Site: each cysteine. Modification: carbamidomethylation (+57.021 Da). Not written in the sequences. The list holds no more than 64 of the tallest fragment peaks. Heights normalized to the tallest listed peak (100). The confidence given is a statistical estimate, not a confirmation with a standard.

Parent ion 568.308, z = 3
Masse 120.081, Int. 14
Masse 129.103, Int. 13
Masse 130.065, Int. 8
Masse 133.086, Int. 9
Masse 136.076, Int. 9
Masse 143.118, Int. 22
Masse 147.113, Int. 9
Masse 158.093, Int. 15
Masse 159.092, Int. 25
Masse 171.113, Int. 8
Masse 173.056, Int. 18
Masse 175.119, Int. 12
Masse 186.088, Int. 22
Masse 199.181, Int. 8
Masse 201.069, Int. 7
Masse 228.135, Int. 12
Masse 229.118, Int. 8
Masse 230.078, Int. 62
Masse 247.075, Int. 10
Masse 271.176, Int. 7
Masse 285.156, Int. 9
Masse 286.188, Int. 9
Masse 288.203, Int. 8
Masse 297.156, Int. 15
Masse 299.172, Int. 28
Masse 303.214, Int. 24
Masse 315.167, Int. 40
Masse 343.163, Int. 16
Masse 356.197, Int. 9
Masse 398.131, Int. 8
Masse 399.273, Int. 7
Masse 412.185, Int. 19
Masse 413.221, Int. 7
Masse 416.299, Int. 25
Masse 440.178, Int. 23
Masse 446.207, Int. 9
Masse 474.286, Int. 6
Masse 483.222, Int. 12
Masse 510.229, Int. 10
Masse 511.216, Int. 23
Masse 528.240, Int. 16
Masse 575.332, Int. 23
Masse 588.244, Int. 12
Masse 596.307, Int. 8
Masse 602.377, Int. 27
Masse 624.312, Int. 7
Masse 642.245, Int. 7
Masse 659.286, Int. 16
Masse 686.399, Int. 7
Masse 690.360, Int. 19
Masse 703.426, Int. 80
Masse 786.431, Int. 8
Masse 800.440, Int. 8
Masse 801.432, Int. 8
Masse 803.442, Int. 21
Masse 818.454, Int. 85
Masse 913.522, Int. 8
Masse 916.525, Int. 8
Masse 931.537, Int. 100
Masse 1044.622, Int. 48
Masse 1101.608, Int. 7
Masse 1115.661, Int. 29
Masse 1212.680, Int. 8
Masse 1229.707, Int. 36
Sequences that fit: {"MN(+0.98)GGINALLDTWIRK": "near certain"}
PTMs: deamidation on N2 | Chemical formula: C75H123N21O22S | Monoisotopic mass: 1701.8872 Da | Share of listed intensity explained: 69% | Cleavages seen: 12 of 14 | Precursor neutral mass: 1701.902 Da
Peak annotations: 129.103: y1-18 | 143.118: int(GI-28) | 147.113: y1 | 158.093: int(NA-28) | 159.092: imm. W | 171.113: int(GI) | 173.056: int(N(+0.98)G) | 186.088: int(NA) | 228.135: int(IN) | 229.118: int(LD) | 230.078: int(N(+0.98)GG) | 247.075: b2 | 285.156: int(GIN) | 286.188: y2-17 | 299.172: int(INA) | 303.214: y2 | 343.163: int(N(+0.98)GGI) | 356.197: int(GINA) | 399.273: y3-17 | 416.299: y3 | 588.244: b6 | 602.377: y4 | 659.286: b7 | 686.399: y5-17 | 703.426: y5 | 786.431: y14^2 | 800.440: y6-18 | 801.432: y6-17 | 818.454: y6 | 913.522: y7-18 | 931.537: y7 | 1044.622: y8 | 1115.661: y9 | 1212.680: y10-17 | 1229.707: y10

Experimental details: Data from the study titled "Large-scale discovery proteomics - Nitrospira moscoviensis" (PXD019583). The sample is from Nitrospira moscoviensis. Recorded for this sample: strain: M-1; genome: NZ_CP011801.1; material: cells; medium: NOB mineral salts medium with nitrite; setting: membrane bioreactor, steady state; extract: membrane protein fraction (DDM solubilised). The digest was prepared with trypsin. Spectra from Q Exactive.